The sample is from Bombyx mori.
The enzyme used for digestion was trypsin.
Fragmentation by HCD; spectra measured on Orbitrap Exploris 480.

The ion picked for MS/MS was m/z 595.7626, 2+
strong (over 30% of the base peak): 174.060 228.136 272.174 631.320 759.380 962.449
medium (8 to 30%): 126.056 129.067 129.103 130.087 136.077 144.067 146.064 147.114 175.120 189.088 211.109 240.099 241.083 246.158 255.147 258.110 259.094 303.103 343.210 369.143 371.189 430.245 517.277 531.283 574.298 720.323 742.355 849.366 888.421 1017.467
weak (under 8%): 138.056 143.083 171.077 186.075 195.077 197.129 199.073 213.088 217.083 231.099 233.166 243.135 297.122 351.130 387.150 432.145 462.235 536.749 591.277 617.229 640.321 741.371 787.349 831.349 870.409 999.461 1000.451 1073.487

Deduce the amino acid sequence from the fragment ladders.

For precursor m/z 595.7626 and charge 2+: neutral mass 1189.511 Da.

y ions: C-terminus first, starting mass water plus a proton (19.018):
y1 175.120: +156.102 = R
y2 272.174: +97.054 = P
y3 343.210: +71.036 = A
y4 430.245: +87.035 = S
y5 517.277: +87.032 = S
y6 574.298: +57.021 = G
y7 631.320: +57.022 = G
y8 759.380: +128.060 = Q
y9 888.421: +129.041 = E
y10 1017.467: +129.046 = E
From the last y ion to the whole peptide (MH+): 173.05 = M with the terminal +42.01

Starting from a proton (1.007), the b series reads from the N-terminus:
b1 174.060: +173.053 = M with the terminal +42.01
b2 303.103: +129.043 = E
b3 432.145: +129.042 = E
b5 617.229: +185.084 = a gap (could be A + N, or G + Q, in either order)

The assignment is (+42.01)-MEEQGGSSAPR, and calculation gives its mass as 1189.503 Da.

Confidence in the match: confident, 99%
Labelled peaks: 146.064 is a(1); 174.060 is b(1); 175.120 is y(1); 231.099 is internal EE-CO; 240.099 is internal EQ-H2O; 241.083 is internal EE-H2O; 255.147 is y(2)-NH3; 258.110 is internal EQ; 259.094 is internal EE; 272.174 is y(2); 303.103 is b(2); 343.210 is y(3); 371.189 is y(8)-H2O^2+; 430.245 is y(4); 432.145 is b(3); 517.277 is y(5); 574.298 is y(6); 617.229 is b(5); 631.320 is y(7); 741.371 is y(8)-H2O; 742.355 is y(8)-NH3; 759.380 is y(8); 870.409 is y(9)-H2O; 888.421 is y(9); 999.461 is y(10)-H2O; 1017.467 is y(10)
Likely also present: VQLEEESEAR/2 at m/z 595.29, with 228.136 is b(2); 246.158 is y(2); 462.235 is y(4); 591.277 is y(5); 720.323 is y(6); 849.366 is y(7); 962.449 is y(8)